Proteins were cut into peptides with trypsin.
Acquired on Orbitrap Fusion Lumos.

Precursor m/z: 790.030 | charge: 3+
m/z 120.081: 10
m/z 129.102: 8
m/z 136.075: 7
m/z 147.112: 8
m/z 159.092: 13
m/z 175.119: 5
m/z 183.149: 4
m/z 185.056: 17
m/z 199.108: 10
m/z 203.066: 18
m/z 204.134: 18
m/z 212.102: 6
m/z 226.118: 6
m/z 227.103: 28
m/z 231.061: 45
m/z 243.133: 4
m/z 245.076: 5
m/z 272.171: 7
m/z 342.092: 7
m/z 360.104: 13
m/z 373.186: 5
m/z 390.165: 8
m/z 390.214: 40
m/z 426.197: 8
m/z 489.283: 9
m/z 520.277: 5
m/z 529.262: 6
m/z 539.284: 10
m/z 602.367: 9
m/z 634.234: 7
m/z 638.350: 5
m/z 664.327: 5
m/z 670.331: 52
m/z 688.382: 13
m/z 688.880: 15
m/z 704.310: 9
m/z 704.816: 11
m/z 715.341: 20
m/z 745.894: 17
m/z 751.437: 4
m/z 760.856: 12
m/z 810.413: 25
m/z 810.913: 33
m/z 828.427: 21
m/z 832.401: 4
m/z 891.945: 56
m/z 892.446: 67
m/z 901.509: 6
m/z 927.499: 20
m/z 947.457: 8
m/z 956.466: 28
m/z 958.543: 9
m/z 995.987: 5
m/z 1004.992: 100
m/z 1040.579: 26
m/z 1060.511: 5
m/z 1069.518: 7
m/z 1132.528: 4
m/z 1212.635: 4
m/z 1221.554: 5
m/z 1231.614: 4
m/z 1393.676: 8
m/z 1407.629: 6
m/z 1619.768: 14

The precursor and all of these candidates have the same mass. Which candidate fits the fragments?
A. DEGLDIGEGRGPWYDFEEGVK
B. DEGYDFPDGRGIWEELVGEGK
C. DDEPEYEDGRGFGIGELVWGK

Best fit: C
How many b and y ions does each candidate match? 2 for A, 3 for B and 16 for C.

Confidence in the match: 99%
Assignments:
120.081,immonium F
129.102,y1-18
136.075,immonium Y
147.112,y1
159.092,immonium W
199.108,EP-28 internal
203.066,a2
204.134,y2
227.103,EP internal
231.061,b2
243.133,EL internal
245.076,DE internal
342.092,b3-18
360.104,b3
373.186,y3-17
390.165,PEY internal
390.214,y3
489.283,y4
602.367,y5
634.234,PEYED internal
670.331,y18^3
688.382,y13^2
688.880,y13^2 13C
745.894,y14^2
810.413,y15^2
810.913,y15^2 13C
891.945,y16^2
892.446,y16^2 13C
901.509,y8
947.457,y17-18^2
956.466,y17^2
958.543,y9
995.987,y18-18^2
1004.992,y18^2
1060.511,y19-18^2
1069.518,y19^2